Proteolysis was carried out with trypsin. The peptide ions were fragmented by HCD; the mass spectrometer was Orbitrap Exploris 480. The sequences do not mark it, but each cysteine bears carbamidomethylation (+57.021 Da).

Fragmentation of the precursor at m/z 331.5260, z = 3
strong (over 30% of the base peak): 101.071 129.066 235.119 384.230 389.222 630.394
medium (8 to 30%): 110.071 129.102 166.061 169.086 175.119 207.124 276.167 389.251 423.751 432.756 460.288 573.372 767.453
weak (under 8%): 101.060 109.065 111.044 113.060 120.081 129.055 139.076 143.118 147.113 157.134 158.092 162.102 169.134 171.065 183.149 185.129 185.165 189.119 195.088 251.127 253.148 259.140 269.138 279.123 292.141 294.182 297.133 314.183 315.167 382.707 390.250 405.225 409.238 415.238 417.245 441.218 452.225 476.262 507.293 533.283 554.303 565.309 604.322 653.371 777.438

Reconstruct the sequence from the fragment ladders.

The 3+ precursor ion, m/z 331.5260, has neutral mass 991.556 Da.

y fragments, read from the C-terminus, starting with one water and one proton (19.018):
y1 175.119: +156.101 = R
y2 276.167: +101.048 = T
y3 389.251: +113.084 = L/I
y4 460.288: +71.037 = A
y5 573.372: +113.084 = L/I
y6 630.394: +57.022 = G
y7 767.453: +137.059 = H
Interval from the last y ion to the full peptide (MH+): 225.11 = a mass that would fit P + Q

b series, read from the N-terminus, starting from a proton (1.007):
b? 129.066: +128.059 = a mass that would fit Q, or A + G
b? 533.283: +404.217 = an open gap
b? 604.322: +71.039 = A
Whole peptide (MH+, less water) minus the last b ion: 370.23 = an open gap

The complement of y 767.453 lies 97.05 from b 129.066: P

Together the steps give {128.059}PHGLALTR, with each open stretch written as its mass. Mass does not tell L from I, so L stands for either.

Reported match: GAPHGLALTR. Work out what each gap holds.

The gap of 128.059 is GA, calculated 128.059.
Calculated mass 991.556 Da; observed 991.556 Da.

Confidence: very strong, 99%
Interpreted peaks: a2 = 101.071, y6 = 630.394, y7++ = 384.230, int. PH = 235.119, b2 = 129.066, imm. H = 110.071, y2 = 276.167, y3 = 389.251, y4 = 460.288, y1 = 175.119, y8++ = 432.756, int. PH-CO = 207.124, y8-H2O++ = 423.751, y7 = 767.453, y5 = 573.372, y2-NH3 = 259.140, int. PHGLA = 476.262, int. HG = 195.088, int. PHG = 292.141, int. PHGL = 405.225, b6 = 533.283, int. LA-CO = 157.134, int. LA = 185.129, y1-NH3 = 158.092, b7 = 604.322